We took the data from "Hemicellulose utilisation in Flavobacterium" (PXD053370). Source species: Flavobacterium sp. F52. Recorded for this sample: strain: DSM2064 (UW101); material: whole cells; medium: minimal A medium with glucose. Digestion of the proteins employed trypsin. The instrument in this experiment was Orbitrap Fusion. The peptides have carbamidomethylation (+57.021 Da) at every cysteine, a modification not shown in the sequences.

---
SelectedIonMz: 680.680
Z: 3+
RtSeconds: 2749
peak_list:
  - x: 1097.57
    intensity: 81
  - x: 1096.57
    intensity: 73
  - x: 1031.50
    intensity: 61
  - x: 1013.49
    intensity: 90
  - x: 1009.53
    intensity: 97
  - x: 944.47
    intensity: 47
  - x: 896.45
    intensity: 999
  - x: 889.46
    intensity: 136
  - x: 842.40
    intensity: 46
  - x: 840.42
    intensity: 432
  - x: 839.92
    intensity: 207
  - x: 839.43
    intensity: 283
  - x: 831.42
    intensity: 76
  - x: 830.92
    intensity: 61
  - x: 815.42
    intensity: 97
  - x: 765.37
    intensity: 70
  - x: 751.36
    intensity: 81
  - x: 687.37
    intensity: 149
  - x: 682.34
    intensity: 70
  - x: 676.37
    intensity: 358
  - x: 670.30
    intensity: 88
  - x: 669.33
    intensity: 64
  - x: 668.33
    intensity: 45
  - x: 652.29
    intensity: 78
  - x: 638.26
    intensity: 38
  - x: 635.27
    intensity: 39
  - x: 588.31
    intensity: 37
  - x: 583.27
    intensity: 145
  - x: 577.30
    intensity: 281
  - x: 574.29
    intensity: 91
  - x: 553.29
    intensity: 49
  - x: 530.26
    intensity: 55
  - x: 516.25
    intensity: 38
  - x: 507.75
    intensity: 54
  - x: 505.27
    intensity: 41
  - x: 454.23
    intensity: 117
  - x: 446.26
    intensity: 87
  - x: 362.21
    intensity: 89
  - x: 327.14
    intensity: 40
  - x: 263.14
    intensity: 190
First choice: VYVPDIQESLGYVMDAIK
P(correct): 99%
Mods: none
Chemical formula: C93H146N20O29S
Calculated mass: 2039.0285 Da
Matched intensity: 77%
Bonds covered: 12 of 17
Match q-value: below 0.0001
Neutral mass: 2039.018 Da
Ion assignments: {"263.14": "b2", "362.21": "b3", "446.26": "y4", "454.23": "int(PDIQ)", "505.27": "y9^2+", "574.29": "b5", "577.30": "y5", "583.27": "int(PDIQE)", "668.33": "y12-H2O^2+", "670.30": "int(PDIQES)", "676.37": "y6", "687.37": "b6", "815.42": "b7", "830.92": "y15-H2O^2+", "831.42": "y15-H2O^2+ iso1", "839.43": "y7", "839.92": "y15^2+", "889.46": "y16^2+", "896.45": "y8", "944.47": "b8", "1009.53": "y9", "1013.49": "b9-H2O", "1031.50": "b9", "1096.57": "y10", "1097.57": "y10 iso1"}